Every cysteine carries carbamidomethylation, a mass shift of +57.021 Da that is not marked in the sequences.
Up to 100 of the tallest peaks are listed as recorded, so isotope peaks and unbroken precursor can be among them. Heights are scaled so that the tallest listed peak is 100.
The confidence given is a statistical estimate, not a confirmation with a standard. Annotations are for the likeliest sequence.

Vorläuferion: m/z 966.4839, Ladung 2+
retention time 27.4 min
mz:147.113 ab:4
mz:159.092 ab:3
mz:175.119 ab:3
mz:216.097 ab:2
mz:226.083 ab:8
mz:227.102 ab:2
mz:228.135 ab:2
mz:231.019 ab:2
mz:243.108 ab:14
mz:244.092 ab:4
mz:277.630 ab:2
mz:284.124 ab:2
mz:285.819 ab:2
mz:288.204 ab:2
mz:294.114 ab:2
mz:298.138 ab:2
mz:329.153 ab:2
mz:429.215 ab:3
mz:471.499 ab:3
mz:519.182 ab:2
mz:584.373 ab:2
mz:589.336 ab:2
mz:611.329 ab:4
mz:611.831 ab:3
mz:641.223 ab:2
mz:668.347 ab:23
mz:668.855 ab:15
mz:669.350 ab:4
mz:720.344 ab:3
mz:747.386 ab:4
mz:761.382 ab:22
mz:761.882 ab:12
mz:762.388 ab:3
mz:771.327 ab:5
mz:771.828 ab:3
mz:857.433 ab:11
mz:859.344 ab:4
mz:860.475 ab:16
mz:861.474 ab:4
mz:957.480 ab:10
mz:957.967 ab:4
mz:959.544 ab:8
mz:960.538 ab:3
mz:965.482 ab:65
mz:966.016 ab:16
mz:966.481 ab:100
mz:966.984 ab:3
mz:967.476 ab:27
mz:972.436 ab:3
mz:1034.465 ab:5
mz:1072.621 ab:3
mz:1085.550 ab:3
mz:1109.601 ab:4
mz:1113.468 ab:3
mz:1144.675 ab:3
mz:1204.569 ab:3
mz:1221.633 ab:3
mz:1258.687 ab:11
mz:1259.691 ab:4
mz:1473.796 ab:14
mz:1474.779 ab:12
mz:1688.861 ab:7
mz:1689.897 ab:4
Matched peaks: 147.113 y1, 747.386 y6, 860.475 y7, 959.544 y8, 1072.621 y9, 1258.687 y11, 1473.796 y13, 1688.861 y15, 243.108 b2, 859.344 b8, 972.436 b9, 226.083 b2-NH3, 957.480 parent-NH3++, 216.097 QS internal, 244.092 QD internal, 861.474 y7 M+1, 1259.691 y11 M+1
Proposed peptide: NQSQSQDALVLEDVEKK as its M+1 isotope
Est. probability: 85%
Could also be: something else, probability 15%
Modified residues: none
Molecular formula: C80H135N23O32
Monoisotopic mass: 1929.9643 Da
Backbone bonds with an ion: 8 of 16
Protein's organism: Homo sapiens
Measured neutral mass: 1930.953 Da (M+1 peak)

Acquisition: This sample is of Homo sapiens origin. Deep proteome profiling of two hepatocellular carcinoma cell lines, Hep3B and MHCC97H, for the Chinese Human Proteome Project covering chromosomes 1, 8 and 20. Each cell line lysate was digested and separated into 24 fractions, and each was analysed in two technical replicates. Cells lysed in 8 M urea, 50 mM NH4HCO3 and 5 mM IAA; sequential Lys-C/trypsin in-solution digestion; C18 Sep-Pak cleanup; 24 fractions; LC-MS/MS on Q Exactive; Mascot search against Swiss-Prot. Recorded for this sample: run type: fraction series; strain: MHCC97H; material: cells; health: hepatocellular carcinoma; method: Q Exactive, data-dependent LC-MS/MS; fraction: fraction 17. Peptides were fragmented with HCD.